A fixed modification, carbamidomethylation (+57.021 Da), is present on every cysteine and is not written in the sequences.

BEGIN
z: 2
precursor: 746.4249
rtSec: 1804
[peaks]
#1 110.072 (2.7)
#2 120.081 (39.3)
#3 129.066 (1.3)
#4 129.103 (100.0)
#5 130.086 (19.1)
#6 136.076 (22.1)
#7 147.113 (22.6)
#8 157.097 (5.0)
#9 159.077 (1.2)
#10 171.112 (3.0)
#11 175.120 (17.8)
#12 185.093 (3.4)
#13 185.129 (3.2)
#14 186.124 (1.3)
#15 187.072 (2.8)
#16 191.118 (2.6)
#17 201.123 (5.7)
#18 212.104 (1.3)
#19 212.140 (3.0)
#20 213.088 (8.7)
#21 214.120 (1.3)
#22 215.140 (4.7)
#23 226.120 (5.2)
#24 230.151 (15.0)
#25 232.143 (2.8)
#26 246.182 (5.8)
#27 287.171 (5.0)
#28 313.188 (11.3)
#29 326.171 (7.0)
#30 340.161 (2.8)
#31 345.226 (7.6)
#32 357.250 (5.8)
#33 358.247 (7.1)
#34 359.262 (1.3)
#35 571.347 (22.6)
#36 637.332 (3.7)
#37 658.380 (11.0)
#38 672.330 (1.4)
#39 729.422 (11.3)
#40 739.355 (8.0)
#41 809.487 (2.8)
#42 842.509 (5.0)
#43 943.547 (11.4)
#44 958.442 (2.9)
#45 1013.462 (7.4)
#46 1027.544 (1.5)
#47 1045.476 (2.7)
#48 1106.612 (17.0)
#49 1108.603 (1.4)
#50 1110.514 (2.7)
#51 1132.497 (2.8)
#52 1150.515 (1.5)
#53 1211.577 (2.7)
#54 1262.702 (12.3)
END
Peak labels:
y_1-H2O	129.103
y_1-NH3	130.086
immonium Y	136.076
y_1	147.113
b_2-H2O	212.140
b_2	230.151
y_2	246.182
b_3	287.171
internal PDI	326.171
y_3	359.262
y_5	571.347
y_6	658.380
y_7	729.422
y_8	842.509
y_9	943.547
y_10	1106.612
y_12	1262.702
Likeliest peptide: TKGVYTLASPDIVK, probability 0.99
Mods: none | Formula: C68H114N16O21 | Calculated mass: 1490.8344 Da | Error: +0.5 ppm | Explained intensity: 61% | Backbone bonds with an ion: 11 of 13 | Order not fixed by the main ion series: T1-K2, P10-D11

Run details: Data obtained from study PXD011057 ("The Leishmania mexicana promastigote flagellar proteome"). The sample analysed here came from Leishmania mexicana MHOM/GT/2001/U1103. Sample conditions: run type: fraction series; time: promastigote stage; material: deflagellated cell bodies; extract: detergent-soluble (1% octylglucoside supernatant); fraction: gel slice 3. Enzyme used for proteolysis: trypsin. The instrument in this experiment was Q Exactive.